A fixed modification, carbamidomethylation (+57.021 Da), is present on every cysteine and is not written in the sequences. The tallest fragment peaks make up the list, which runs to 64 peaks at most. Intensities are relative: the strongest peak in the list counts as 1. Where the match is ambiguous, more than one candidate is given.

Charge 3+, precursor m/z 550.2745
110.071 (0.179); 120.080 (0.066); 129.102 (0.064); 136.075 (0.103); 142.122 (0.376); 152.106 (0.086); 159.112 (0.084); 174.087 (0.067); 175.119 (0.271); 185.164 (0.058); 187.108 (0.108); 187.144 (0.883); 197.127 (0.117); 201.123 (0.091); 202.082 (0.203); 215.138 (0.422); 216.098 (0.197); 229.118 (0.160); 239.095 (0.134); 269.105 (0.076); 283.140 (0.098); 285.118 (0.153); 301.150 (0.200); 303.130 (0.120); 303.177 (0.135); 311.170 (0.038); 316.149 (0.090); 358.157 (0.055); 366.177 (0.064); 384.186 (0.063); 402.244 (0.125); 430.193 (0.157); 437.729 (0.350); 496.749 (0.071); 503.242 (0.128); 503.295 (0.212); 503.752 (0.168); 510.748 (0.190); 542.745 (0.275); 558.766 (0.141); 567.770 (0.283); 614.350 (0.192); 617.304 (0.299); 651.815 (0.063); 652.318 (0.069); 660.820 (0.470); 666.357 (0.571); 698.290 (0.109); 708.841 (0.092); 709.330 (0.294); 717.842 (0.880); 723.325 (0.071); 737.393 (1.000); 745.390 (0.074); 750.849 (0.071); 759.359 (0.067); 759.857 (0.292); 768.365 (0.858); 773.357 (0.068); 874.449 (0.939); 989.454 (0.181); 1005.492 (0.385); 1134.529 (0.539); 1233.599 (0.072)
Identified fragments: y1 +R at 175.119 | y2 +Q at 303.177 | y3 +V at 402.244 | y4 +T at 503.295 | y5 +Y at 666.357 | y6 +A at 737.393 | y7 +H at 874.449 | y7²⁺ at 437.729 | y8 +M at 1005.492 | y9 +E at 1134.529 | y9²⁺ at 567.770 | y10 +V at 1233.599 | y10²⁺ at 617.304 | y11²⁺ +S at 660.820 | y12²⁺ +N at 717.842 | y13²⁺ +T at 768.365 | b2 +IT at 215.138 | y9-H2O²⁺ at 558.766 | y11-H2O²⁺ at 651.815 | y12-H2O²⁺ at 708.841 | y12-NH3²⁺ at 709.330 | y13-H2O²⁺ at 759.359 | y13-NH3²⁺ at 759.857 | b2-H2O at 197.127 | b3-H2O at 311.170 | a2 at 187.144 | int(SV-CO) at 159.112 | int(NS-CO) at 174.087 | int(SV) at 187.108 | int(TV) at 201.123 | int(NS) at 202.082 | int(TN) at 216.098 | int(VE) at 229.118 | int(MH) at 269.105 | int(NSV-H2O) at 283.140 | int(TNS-H2O) at 285.118 | int(NSV) at 301.150 | int(TNS) at 303.130 | int(SVE) at 316.149 | int(NSVE) at 430.193 | immonium H at 110.071 | immonium Y at 136.075 | y11-H2O²⁺ M+1 at 652.318
Top hit: ITNSVEMHAYTVQR - 99%
Formula: C70H113N21O23S | Calculated monoisotopic mass: 1647.8039 Da | Precursor error: -1.3 ppm | Intensity explained: 82% | Protein: AP-1 complex subunit gamma-1 (AP1G1, O43747) | Position in protein: 445-458 | Observed mass: 1647.802 Da | Residues whose order the peaks leave open: none

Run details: The material is from Homo sapiens. The fragmentation method was HCD.